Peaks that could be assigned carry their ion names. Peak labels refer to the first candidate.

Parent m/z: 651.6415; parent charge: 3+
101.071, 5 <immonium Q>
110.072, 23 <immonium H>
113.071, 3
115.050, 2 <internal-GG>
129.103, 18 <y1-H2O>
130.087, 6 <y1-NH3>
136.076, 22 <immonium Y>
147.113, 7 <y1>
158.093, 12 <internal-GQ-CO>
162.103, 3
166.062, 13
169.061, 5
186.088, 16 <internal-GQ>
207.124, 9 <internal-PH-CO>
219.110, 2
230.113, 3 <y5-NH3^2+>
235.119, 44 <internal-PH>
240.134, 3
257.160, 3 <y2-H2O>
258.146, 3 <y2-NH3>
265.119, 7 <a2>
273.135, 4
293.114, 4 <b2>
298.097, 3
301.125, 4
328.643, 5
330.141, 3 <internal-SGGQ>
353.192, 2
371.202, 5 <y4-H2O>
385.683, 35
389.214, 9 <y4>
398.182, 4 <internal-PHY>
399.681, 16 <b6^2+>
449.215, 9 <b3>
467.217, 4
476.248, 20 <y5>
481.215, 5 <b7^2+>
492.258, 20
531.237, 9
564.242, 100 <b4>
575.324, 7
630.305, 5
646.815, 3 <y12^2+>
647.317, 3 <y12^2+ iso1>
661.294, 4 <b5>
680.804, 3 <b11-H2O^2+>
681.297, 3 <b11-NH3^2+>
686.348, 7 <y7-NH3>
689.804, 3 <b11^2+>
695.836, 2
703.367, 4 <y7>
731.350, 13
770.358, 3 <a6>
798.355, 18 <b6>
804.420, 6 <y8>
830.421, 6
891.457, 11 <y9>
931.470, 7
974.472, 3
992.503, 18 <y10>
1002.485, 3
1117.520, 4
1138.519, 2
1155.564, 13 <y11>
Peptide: YERDPHYTSTQVSGGQK
ID confidence: 99%
Matched intensity: 73% | Protein match: Lysine decarboxylase-like protein (NCU06711, Q1K6Y0) | Residues: 87-103

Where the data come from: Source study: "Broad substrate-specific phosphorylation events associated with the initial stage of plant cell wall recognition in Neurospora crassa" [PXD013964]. Sample: Neurospora crassa. The sample: strain: FGSC 2489; genotype: wild type; medium: Vogel's salts, pre-grown on 2% sucrose; treatment: D-galacturonic acid + L-rhamnose; dose: 1 mM each; time: 2 minute. Proteolytic enzyme: trypsin. For these measurements the instrument was Q Exactive.